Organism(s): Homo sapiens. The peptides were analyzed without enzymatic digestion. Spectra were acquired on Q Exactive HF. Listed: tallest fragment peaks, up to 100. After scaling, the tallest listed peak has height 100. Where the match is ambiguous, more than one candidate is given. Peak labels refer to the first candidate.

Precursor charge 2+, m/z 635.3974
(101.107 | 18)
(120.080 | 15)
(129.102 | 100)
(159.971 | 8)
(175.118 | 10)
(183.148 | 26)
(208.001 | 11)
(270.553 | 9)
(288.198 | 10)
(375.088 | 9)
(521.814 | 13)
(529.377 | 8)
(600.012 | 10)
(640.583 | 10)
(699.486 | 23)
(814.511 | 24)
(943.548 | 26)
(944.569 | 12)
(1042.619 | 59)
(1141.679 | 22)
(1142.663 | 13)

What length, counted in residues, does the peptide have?
Peptide length = 11 residues.

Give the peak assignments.
175.118: y1; 288.198: y2; 529.377: y4; 699.486: y6; 814.511: y7; 943.548: y8; 1042.619: y9; 521.814: y9^2+; 1141.679: y10; 101.107: a1

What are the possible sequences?
KVVEDGILKLR (0.99)